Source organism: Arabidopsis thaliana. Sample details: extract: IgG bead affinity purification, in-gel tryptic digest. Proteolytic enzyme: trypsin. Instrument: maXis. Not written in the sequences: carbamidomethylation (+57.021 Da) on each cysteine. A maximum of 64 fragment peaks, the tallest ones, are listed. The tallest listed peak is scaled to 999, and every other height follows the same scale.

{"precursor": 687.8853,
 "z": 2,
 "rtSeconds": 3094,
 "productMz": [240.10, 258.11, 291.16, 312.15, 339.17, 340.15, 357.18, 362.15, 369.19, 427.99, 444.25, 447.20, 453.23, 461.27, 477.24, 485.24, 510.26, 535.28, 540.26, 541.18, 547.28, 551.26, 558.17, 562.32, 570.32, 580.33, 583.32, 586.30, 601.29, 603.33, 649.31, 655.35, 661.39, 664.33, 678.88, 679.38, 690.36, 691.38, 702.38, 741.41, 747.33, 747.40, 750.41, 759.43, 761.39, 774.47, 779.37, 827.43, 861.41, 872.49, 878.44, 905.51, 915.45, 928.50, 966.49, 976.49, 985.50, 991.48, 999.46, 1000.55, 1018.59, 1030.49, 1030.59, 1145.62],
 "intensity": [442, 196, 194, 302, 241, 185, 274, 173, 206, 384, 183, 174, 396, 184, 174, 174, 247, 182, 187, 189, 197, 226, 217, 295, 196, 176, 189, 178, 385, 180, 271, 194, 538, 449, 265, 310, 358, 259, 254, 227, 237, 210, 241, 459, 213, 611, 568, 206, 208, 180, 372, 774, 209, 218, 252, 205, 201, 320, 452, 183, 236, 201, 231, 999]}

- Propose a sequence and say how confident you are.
  QEVLMLVTNSLK
Confidence in the match: 99%
Lower-ranked matches: none

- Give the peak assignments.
  905.51 is y8 | 774.47 is y7 | 661.39 is y6 | 240.10 is b2-H2O | 453.23 is b4-NH3 | 601.29 is b5 | 679.38 is precursor-NH3(2+) | 562.32 is y5 | 357.18 is b3 | 678.88 is precursor-H2O(2+) | 339.17 is b3-H2O | 1018.59 is y9 | 258.11 is b2 | 340.15 is b3-NH3 | 461.27 is y4 | 444.25 is y4-NH3

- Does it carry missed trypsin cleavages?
  No.

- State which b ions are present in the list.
  b2, b3 and b5.